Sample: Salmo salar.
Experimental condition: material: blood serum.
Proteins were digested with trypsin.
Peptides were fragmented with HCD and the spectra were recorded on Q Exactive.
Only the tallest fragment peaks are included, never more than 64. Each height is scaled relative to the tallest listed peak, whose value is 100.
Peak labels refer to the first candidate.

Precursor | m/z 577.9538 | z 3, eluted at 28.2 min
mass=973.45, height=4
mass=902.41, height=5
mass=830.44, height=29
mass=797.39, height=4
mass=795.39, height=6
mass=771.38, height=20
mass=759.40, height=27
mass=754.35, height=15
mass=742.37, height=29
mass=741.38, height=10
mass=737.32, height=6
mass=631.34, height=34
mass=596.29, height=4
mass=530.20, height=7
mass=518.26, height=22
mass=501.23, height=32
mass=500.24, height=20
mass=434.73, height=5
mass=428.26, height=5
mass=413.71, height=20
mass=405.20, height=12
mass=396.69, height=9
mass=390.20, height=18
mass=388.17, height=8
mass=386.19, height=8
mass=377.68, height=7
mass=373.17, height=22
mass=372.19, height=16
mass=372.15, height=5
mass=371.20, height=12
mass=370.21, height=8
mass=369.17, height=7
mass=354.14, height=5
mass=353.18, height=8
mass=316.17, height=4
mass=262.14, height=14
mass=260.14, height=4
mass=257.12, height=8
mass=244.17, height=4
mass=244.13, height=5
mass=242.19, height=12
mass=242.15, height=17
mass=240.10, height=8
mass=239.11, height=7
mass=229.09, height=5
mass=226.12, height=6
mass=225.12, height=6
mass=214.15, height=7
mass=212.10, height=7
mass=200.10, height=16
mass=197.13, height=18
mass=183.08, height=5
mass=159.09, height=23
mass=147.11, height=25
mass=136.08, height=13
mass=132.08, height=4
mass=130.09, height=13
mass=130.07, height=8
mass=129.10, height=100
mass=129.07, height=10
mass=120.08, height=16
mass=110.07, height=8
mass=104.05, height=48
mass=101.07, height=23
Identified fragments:
147.11	y1
262.14	y2
390.20	y3
518.26	y4
631.34	y5
316.17	y5++
759.40	y6
830.44	y7
242.19	b2
428.26	b3
771.38	b6
386.19	b6++
902.41	b7
973.45	b8
129.10	y1-H2O
130.09	y1-NH3
244.13	y2-H2O
372.19	y3-H2O
373.17	y3-NH3
500.24	y4-H2O
501.23	y4-NH3
741.38	y6-H2O
742.37	y6-NH3
371.20	y6-H2O++
737.32	y12-NH3++
754.35	b6-NH3
377.68	b6-NH3++
200.10	int. AQ
214.15	int. QI-CO
229.09	int. NN
242.15	int. QI
257.12	int. QQ
370.21	int. QIQ
372.15	int. QQD
530.20	int. WDNN
101.07	Imm-Q
104.05	Imm-M
159.09	Imm-W
Peptide candidates:
- LKWDNNMAQIQQDK | 0.99
Modifications: none | Chemical formula: C74H118N22O24S | Precursor error: -0.8 ppm | Intensity explained: 76% | Cleavages seen: 10 of 13 | Order not shown by the fragments: L1-K2, D4-N6